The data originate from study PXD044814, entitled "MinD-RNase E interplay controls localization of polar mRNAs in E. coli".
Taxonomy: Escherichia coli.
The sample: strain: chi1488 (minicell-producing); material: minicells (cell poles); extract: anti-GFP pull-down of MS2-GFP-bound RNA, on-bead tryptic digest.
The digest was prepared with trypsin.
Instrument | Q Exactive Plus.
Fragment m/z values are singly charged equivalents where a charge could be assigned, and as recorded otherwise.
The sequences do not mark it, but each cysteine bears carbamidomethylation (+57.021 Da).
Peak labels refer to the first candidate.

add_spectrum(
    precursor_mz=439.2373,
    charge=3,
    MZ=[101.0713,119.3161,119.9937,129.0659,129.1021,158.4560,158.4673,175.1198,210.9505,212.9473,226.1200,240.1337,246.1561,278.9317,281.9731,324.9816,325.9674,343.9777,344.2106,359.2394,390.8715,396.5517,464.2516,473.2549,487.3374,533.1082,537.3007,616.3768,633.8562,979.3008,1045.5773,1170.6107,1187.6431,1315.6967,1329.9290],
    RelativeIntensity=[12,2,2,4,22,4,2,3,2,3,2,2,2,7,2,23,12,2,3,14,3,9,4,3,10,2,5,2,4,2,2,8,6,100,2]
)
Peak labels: 101.0713 = a2, 129.0659 = b2, 175.1198 = y1, 246.1561 = y2, 344.2106 = y6^2+, 359.2394 = y3, 396.5517 = y10^3+, 464.2516 = y8-H2O^2+, 473.2549 = y8^2+, 487.3374 = y4, 537.3007 = y9^2+, 616.3768 = y5, 1170.6107 = y10-NH3, 1187.6431 = y10, 1315.6967 = p
Sequence: GANKEEAEKLAR
Confidence: secure, 99%
Modified residues: none
Error: +0.7 ppm
Matched intensity: 65%
Bond coverage: 9 of 11
Taxon: Escherichia coli
Stretches of unproven order: G1-A2